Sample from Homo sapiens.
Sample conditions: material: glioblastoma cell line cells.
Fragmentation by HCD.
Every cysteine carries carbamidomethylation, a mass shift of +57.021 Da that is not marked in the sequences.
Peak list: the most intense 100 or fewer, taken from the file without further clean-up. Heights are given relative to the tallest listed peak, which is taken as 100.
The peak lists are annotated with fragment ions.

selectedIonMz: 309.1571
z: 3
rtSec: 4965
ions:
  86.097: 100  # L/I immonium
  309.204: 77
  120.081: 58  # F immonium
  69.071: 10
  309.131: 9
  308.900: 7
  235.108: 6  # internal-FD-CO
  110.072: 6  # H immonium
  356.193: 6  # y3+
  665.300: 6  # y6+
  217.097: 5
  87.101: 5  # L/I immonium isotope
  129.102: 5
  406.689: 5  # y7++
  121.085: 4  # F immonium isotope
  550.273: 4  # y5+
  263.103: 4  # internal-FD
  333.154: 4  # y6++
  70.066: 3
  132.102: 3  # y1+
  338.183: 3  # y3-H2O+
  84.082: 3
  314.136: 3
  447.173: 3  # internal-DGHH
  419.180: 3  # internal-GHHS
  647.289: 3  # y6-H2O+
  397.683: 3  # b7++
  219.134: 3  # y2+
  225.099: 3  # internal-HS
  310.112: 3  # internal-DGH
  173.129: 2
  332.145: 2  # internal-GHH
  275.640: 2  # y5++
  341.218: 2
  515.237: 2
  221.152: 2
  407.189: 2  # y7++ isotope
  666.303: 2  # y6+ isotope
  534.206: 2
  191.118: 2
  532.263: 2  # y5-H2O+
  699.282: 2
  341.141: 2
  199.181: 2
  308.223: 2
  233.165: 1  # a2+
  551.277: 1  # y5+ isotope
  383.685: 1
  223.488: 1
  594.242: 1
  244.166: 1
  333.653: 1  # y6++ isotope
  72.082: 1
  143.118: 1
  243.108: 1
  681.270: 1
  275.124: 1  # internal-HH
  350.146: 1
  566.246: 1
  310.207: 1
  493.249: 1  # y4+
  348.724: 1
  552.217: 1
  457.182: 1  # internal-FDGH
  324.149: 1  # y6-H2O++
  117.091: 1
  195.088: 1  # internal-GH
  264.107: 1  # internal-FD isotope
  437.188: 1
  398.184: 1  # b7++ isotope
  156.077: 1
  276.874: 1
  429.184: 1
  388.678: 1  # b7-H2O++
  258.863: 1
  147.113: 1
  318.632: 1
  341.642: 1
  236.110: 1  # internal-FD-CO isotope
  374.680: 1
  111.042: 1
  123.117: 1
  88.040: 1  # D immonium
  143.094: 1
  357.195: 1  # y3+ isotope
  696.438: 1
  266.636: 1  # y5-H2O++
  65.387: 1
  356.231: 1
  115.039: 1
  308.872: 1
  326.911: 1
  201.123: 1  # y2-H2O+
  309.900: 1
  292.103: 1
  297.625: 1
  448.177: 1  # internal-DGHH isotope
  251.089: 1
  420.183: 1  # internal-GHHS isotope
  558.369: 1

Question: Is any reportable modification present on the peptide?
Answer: Nope.

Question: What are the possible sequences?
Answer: IFDGHHSI
Certainty: secure

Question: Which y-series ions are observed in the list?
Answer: y1, y2, y3, y4, y5, y6 and y7.

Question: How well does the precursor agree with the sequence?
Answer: The calculated m/z equals 309.1557; accordingly, the error equals +4.4 ppm.